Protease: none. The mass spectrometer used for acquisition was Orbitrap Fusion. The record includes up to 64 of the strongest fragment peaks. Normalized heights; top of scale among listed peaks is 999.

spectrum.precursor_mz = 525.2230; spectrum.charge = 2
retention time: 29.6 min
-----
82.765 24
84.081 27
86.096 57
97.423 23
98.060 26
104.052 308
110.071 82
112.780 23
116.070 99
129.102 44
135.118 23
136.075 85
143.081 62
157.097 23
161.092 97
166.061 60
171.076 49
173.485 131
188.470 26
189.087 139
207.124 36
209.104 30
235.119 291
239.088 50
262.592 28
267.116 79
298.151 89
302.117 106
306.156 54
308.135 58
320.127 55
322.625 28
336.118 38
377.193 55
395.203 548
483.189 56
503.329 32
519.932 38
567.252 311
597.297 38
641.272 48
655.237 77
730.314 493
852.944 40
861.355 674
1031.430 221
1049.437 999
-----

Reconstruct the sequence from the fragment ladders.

The neutral mass is 1048.431 Da for the 2+ precursor at m/z 525.2230.

Take water plus a proton (19.018) as the start and read the y series from the C-terminus:
y2 161.092: +142.074 = possibly A + A
y3 298.151: +137.059 = H
y4 395.203: +97.052 = P
y6 567.252: +172.049 = a gap that fits D + G (order open)
y7 730.314: +163.062 = Y
y8 861.355: +131.041 = M
Beyond the last y ion, up to the whole peptide (MH+): 188.08 = a gap that fits S + T (order open)

b series (read from the N-terminus; start 1.007, a proton):
b2 189.087: +188.080 = a gap that fits G + M, or S + T (order open)
b3 320.127: +131.040 = M
b4 483.189: +163.062 = Y
b6 655.237: +172.048 = a gap that fits D + G (order open)

Result: (188.080 Da)MY(172.048 Da)PH(142.074 Da), incomplete where a mass is shown.

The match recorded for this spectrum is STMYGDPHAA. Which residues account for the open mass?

- ST: calculated 188.080, observed 188.080
- GD: calculated 172.048, observed 172.048
- AA: calculated 142.074, observed 142.074
The peptide's calculated mass is 1048.428 Da.

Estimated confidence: 0.99
Identified fragments: 1049.437 [p]; 861.355 [y8]; 395.203 [y4]; 730.314 [y7]; 567.252 [y6]; 104.052 [imm(M)]; 235.119 [int PH]; 189.087 [b2]; 302.117 [b3-H2O]; 161.092 [y2]; 298.151 [y3]; 136.075 [imm(Y)]; 110.071 [imm(H)]; 655.237 [b6]; 143.081 [y2-H2O]; 483.189 [b4]; 320.127 [b3]; 377.193 [y4-H2O]; 306.156 [int PHA]; 171.076 [b2-H2O]; 336.118 [int YGD]; 207.124 [int PH-CO]; 209.104 [int HA]